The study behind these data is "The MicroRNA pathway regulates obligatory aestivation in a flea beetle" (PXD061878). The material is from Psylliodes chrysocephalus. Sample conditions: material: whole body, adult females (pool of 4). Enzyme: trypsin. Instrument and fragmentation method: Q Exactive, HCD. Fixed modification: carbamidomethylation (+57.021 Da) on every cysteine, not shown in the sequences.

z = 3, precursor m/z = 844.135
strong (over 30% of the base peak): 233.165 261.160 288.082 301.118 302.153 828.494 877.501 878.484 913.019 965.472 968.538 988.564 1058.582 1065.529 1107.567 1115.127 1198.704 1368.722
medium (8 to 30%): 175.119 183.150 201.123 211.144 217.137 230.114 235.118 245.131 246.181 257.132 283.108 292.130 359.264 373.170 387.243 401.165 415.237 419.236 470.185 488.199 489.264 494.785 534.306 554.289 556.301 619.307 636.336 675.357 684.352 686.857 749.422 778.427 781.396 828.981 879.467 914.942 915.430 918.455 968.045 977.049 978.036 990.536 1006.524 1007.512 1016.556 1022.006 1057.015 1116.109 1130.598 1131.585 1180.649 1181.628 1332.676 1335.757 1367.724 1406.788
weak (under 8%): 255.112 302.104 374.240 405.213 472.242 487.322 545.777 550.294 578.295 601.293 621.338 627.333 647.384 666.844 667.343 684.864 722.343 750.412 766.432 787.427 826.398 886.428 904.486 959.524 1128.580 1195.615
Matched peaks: 175.119 is y1; 534.306 is y4; 647.384 is y5; 778.427 is y6; 988.564 is y8; 494.785 is y8++; 1198.704 is y10; 1335.757 is y11; 1406.788 is y12; 828.981 is y14++; 877.501 is y15++; 913.019 is y16++; 977.049 is y17++; 1058.582 is y18++; 1115.127 is y19++; 1180.649 is y20++; 787.427 is y20+++; 302.153 is b3; 415.237 is b4; 578.295 is b5; 1195.615 is b11; 1332.676 is b12; 666.844 is b12++; 968.538 is y17-NH3++; 1107.567 is b10-NH3; 554.289 is b10-NH3++; 990.536 is b18-NH3++; 387.243 is a4; 183.150 is int PL-CO; 211.144 is int PL; 217.137 is int ML-CO; 235.118 is int PH; 245.131 is int ML; 292.130 is int YQ; 405.213 is int LYQ; 556.301 is int PHLAH; 667.343 is b12++ isotope
Top candidate: AVMLYQAPHLAHPLPIMLPVYR
Assignment confidence: 99%
Modifications: none | Protein: Glycerol-3-phosphate dehydrogenase (PSYICH_LOCUS5953, A0A9P0CNW8) | Protein positions: 142-163 | Neutral mass: 2529.383 Da